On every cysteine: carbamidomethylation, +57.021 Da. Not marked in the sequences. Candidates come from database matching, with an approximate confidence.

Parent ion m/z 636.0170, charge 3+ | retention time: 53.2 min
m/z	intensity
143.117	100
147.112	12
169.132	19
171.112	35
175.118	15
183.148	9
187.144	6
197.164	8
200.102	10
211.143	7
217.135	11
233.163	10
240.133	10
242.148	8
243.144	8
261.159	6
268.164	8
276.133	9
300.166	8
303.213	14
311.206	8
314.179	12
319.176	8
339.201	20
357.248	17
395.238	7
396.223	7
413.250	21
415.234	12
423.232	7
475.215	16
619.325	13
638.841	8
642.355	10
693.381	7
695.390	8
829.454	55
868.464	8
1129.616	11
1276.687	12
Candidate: GIAGAFLFSGEDQKKPIK 0.90
Modifications: none | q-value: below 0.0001 | Protein: Putative ABC-type transport system, ATPase component (NITMOv2_4056, A0A0K2GHL6) | Observed mass: 1905.029 Da | Order not shown by the fragments: G1-I2, G4-F6, S9-K15, P16-I17
Fragment ions:
143.117: a2+
147.112: y1+
171.112: b2+
200.102: AGA internal
242.148: b3+
276.133: GAF internal
357.248: y3+
638.841: y11++
695.390: y12++
868.464: y16++
1129.616: y10+
1276.687: y11+

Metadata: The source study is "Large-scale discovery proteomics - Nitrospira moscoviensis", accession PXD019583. The sample material stems from Nitrospira moscoviensis. Conditions of this sample: run type: fraction series; strain: M-1; genome: NZ_CP011801.1; material: cells; medium: NOB mineral salts medium with nitrite; setting: membrane bioreactor, steady state; extract: soluble protein fraction, high pH reversed-phase fractionated; fraction: high pH fraction 6. Protease used: trypsin. Run on Q Exactive.